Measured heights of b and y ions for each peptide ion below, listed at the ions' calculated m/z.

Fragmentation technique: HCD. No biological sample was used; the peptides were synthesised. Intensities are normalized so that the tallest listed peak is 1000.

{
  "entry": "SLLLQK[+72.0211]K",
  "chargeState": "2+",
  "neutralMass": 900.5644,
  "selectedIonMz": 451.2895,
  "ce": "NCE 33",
  "mass_to_charge": [147.113,201.123,294.689,314.207,347.229,351.231,427.292,475.287,555.350,588.372,701.456,814.540],
  "intensity": [180,930,41,205,916,67,28,456,119,1000,961,26],
  "ion": ["y1","b2","y4++","b3","y2","y5++","b4","y3","b5","y4","y5","y6"]
}

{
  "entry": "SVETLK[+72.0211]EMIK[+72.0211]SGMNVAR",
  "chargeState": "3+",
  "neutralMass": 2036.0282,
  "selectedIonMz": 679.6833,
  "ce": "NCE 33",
  "mass_to_charge": [175.119,187.108,246.156,316.150,345.224,417.198,459.267,467.742,530.282,590.308,647.329,730.398,734.361,859.441,934.477,990.481,1047.562,1178.602,1307.645,1507.761],
  "intensity": [448,180,85,64,49,60,136,57,41,105,380,56,1000,77,514,67,161,96,99,27],
  "ion": ["y1","b2","y2","b3","y3","b4","y4","y8++","b5","y5","y6","b6","y7","b7","y8","b8","y9","y10","y11","y12"]
}

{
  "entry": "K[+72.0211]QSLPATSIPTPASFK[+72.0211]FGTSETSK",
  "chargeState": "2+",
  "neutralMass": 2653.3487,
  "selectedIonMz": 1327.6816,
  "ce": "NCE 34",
  "mass_to_charge": [329.182,416.214,709.336,856.405,1203.589,1458.711,1656.812],
  "intensity": [1000,754,307,233,153,531,571],
  "ion": ["b2","b3","y7","y8","y10","y13","y15"]
}